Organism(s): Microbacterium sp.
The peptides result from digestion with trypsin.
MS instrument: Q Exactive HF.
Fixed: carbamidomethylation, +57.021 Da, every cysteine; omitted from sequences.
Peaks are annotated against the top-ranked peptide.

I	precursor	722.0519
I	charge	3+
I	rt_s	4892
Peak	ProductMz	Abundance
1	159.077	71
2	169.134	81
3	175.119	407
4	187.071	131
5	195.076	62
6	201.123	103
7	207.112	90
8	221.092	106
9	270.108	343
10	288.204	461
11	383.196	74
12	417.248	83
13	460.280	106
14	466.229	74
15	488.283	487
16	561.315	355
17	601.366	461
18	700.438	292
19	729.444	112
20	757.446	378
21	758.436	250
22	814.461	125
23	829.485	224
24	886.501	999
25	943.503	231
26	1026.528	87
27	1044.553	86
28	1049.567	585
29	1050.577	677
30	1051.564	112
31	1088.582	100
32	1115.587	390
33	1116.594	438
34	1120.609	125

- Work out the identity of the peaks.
  175.119: y1+ +R, 288.204: y2+ +I, 417.248: y3+ +E, 488.283: y4+ +A, 601.366: y5+ +I, 700.438: y6+ +V, 829.485: y7+ +E, 886.501: y8+ +G, 1049.567: y9+ +Y, 1120.609: y10+ +A, 561.315: b5+, 757.446: b7+ +PV, 814.461: b8+ +G, 943.503: b9+ +E, 1044.553: b10+ +T, 1115.587: b11+ +A, 1026.528: b10-H2O+, 729.444: a7+, 159.077: int. GE-CO, 187.071: int. GE, 221.092: int. YG, 383.196: int. PVGE, 1050.577: y9+ isotope, 1116.594: b11+ isotope

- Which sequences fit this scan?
  RVGFTPVGETAYGEVIAEIR (99%)

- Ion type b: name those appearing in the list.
  b5, b7, b8, b9, b10 and b11.

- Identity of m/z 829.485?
  m/z 829.485 is due to y7+, that is, the last 7 residues (EVIAEIR), charge 1+.

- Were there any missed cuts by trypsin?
  Missed sites: 1, after R1.